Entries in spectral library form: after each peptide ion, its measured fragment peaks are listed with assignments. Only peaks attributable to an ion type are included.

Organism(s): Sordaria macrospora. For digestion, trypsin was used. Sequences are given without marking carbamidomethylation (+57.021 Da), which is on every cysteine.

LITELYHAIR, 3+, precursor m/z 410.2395
110.072 186 imm. H
136.076 74 imm. Y
175.119 214 y1
187.144 103 internal IT-CO
197.128 32 internal IT-H2O
199.180 999 a2
203.102 294 internal TE-CO
209.104 28 internal HA
213.086 15 internal TE-H2O
215.139 74 internal IT
227.175 157 b2
231.097 433 internal TE
288.203 54 y2
301.129 27 internal YH
326.173 54 internal ITE-H2O
330.186 62 y5²⁺
344.181 137 internal ITE
359.240 238 y3
372.165 30 internal YHA
386.728 158 y6²⁺
442.239 36 y7-H2O²⁺
496.300 613 y4
501.772 167 y8²⁺
659.361 584 y5
772.445 529 y6
901.484 157 y7
1002.534 31 y8
Probability: 99%

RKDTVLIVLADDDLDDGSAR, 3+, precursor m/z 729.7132
159.077 22 internal SA
173.128 13 internal TV-CO
175.119 60 y1
185.128 43 internal LA
185.165 130 internal VL-CO
187.072 19 internal AD
199.180 58 internal LI-CO
201.123 37 internal TV
213.159 115 internal VL
217.083 12 internal DT
227.175 38 internal LI
229.118 18 internal DL
246.156 15 y2
300.155 26 internal LAD
302.098 11 internal ADD
326.244 17 internal VLI
346.087 27 internal DDD
390.209 387 y4
399.226 15 internal VLAD
415.182 15 internal LADD
417.125 12 internal ADDD
505.236 249 y5
572.347 18 a5
600.349 60 b5
620.261 291 y6
685.429 140 a6
713.430 401 b6
733.348 326 y7
826.514 583 b7
831.347 14 y8-NH3
848.371 275 y8
925.585 641 b8
963.392 362 y9
1038.660 70 b9
1078.426 833 y10
1131.442 91 y11-H2O
1149.466 999 y11
1245.530 19 y12-NH3
1262.547 454 y12
1361.609 83 y13
1362.622 88 y13 13C
Probability: 99%